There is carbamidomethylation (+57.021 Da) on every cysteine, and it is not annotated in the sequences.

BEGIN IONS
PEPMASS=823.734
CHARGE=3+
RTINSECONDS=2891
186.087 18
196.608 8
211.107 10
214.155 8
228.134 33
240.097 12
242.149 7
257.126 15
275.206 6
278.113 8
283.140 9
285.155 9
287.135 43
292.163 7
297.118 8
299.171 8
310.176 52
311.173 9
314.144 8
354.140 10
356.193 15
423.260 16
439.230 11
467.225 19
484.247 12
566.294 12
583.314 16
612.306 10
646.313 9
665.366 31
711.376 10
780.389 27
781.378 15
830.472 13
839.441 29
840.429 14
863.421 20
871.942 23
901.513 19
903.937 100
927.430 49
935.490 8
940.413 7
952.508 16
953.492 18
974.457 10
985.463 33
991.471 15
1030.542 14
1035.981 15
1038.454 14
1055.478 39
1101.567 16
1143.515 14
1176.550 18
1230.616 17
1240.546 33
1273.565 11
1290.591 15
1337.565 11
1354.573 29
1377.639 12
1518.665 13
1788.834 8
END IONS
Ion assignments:
211.107,b2-NH3+
228.134,b2+
285.155,b3+
292.163,y2-H2O+
299.171,int(QGI)
310.176,y2+
314.144,int(QGQ)
356.193,int(NQL)
423.260,y3+
566.294,b6-NH3+
583.314,b6+
665.366,y5+
711.376,b7+
780.389,y6+
839.441,b8+
863.421,y7-CH4SO+
927.430,y7+
935.490,b9-NH3+
952.508,b9+
991.471,y16-H2O++
1038.454,y8-NH3+
1055.478,y8+
1176.550,y20-H2O++
1240.546,y10+
1337.565,y11-NH3+
Top hit: VQGQGIQQLYNGQQM[Oxidation]DNQLYK
Assignment confidence: firm
Elemental formula: C105H165N31O36S
Bonds covered: 13 of 20
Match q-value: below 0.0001
Protein match: Uncharacterized protein (SMACR_00508, A0A8S9A3A0)
Taxon: Sordaria macrospora
Measured neutral mass: 2468.180 Da
Order taken from the database: V1-Q2, Q4-I6, Y10-N11, G12-Q13, N17-Q18, Y20-K21

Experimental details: The sample was sourced from Sordaria macrospora. Experimental condition: strain: R19027 (wild type); genotype: wild type; genome: PRJNA391581; material: mycelium; time: 7 days; medium: BMM liquid medium; method: trypsin digestion, pH 8. The peptides result from digestion with trypsin.